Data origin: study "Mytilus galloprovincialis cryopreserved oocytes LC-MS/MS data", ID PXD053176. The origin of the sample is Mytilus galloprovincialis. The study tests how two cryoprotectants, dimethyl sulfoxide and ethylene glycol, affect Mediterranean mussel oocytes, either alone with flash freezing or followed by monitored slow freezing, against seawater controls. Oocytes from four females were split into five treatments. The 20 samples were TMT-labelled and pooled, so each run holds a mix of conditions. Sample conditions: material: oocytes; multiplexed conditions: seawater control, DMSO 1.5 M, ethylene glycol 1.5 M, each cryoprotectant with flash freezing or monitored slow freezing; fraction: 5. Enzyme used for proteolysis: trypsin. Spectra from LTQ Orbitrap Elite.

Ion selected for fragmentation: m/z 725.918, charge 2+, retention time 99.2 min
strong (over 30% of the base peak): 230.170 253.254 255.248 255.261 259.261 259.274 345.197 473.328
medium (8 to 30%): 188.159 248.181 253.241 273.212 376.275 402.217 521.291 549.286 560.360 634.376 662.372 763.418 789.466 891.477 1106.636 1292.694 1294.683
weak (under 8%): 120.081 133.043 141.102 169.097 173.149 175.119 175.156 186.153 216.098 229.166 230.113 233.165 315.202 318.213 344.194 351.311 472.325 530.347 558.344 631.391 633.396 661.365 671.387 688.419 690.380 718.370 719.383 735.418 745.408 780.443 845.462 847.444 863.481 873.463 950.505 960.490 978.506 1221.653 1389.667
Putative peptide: [TMT6plex]-N[Deamidated]GFITQSPK[TMT6plex], very high
PTMs: a TMT 6/10/11-plex tag on the N-terminus, deamidation on N1 and a TMT 6/10/11-plex tag on K9 | Monoisotopic mass: 1449.8233 Da | Explained intensity: 41% | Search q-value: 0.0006 | Source protein: Carboxylic ester hydrolase (MGAL_10B030535, A0A8B6D2D7) | Order not shown by the fragments: none
Assignments:
230.170: cleaved tag
345.197: b1
473.328: y2
549.286: b3
521.291: a3
560.360: y3
662.372: b4
376.275: y1
1106.636: y8
634.376: a4
402.217: b2
763.418: b5
789.466: y5
891.477: b6
863.481: a6
120.081: Imm-F
688.419: y4
745.408: b5-H2O
978.506: b7
671.387: y4-NH3
960.490: b7-H2O
873.463: b6-H2O